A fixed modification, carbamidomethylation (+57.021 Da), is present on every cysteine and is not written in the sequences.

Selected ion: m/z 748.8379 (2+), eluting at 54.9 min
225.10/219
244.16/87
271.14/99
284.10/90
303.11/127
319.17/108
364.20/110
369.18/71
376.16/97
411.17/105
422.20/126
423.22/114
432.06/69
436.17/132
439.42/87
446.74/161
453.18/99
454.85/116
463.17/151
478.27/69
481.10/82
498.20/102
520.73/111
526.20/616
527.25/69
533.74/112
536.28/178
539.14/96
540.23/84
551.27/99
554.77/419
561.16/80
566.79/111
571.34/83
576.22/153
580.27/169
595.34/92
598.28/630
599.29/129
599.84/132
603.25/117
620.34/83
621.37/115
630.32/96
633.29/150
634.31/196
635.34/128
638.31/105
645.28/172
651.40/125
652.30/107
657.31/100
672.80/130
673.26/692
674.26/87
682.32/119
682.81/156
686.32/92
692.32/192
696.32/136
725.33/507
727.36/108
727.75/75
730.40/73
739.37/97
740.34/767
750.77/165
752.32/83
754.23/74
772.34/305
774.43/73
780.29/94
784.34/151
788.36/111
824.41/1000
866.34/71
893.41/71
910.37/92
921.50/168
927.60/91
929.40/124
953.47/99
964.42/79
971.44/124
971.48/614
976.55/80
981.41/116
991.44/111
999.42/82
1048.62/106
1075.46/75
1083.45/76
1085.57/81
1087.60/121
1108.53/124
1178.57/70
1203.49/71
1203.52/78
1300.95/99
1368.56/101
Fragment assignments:
423.22 y3+ +EFK
551.27 y5+ +AG
638.31 y6+ +S
725.33 y7+ +S
824.41 y8+ +V
971.48 y9+ +F
1108.53 y10+ +H
554.77 y10++
598.28 y11++ +S
526.20 b4+
673.26 b5+ +F
772.34 b6+ +V
1203.52 b11+
953.47 y9-H2O+
682.32 y12-H2O++
682.81 y12-NH3++
284.10 b2-H2O+
999.42 b9-H2O+
498.20 a4+
645.28 a5+
740.34 prec-NH3++
411.17 internal WSH
Best match: DWSHFVSSAGEFK, very strong
Chemical formula: C69H93N17O21
Calculated monoisotopic mass: 1495.6732 Da
Explained intensity: 45%
Bonds covered: 9 of 12
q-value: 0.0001
Peptide ends: one end was not made by the enzyme
Stretches of unproven order: D1-W2, A9-G10, F12-K13

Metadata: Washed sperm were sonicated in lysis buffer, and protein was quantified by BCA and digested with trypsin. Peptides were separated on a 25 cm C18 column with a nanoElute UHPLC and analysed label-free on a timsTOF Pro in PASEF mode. Sample conditions: organism: Macaca fascicularis; material: sperm. Peptides were produced with trypsin as the protease. The mass spectrometer used for acquisition was timsTOF Pro.